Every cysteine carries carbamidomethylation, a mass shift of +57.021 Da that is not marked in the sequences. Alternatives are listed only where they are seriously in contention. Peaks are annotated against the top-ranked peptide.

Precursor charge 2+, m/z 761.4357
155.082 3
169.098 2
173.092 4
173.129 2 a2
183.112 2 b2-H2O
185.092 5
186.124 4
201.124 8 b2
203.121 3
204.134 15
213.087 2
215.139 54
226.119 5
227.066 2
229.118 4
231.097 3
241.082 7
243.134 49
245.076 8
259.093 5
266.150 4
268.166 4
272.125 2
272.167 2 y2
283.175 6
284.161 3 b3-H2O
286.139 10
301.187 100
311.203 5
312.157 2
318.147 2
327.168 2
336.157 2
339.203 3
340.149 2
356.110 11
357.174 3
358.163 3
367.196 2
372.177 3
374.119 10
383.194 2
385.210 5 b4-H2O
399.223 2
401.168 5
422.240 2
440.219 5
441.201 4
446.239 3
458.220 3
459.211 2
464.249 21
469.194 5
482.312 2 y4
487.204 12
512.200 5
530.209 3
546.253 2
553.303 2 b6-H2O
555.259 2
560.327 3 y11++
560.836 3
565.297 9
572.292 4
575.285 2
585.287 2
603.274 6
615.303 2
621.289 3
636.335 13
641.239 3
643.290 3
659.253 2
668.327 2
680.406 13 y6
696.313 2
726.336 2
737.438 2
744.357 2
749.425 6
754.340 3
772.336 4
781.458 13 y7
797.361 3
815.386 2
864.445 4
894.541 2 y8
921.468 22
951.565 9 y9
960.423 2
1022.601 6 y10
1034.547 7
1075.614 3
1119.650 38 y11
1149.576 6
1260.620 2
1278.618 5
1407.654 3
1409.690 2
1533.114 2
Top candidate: LSTTPAGITPTPLPR
Confidence: 0.99
Modifications: none
Monoisotopic mass: 1520.8562 Da
Error: +0.4 ppm
Protein match: PilY1, Type IV fimbrial biogenesis protein (Signal peptide) (pilY1, Q1LBC8)
Organism: Cupriavidus metallidurans
Order not fixed by the main ion series: L1-S2, P10-T11, P12-L13, P14-R15
Further peaks fit a co-eluting peptide: IEEDLGDIATYPGK (2+, m/z 760.88): 204.134: y2, 243.134: b2, 301.187: y3, 372.177: b3, 464.249: y4, 487.204: b4, 565.297: y5, 636.335: y6, 772.336: b7, 864.445: y8, 921.468: y9, 1034.547: y10, 1149.576: y11, 1278.618: y12

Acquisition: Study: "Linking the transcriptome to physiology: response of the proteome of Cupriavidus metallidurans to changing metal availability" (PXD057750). organism=Cupriavidus metallidurans CH34. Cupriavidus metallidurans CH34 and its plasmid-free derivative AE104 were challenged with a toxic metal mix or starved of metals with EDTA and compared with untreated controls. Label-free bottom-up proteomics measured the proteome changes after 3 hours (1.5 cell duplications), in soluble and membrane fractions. Sample details: medium: Tris-buffered mineral salt medium with sodium gluconate. Enzyme used for proteolysis: trypsin. Acquired on Orbitrap Exploris 480 with HCD.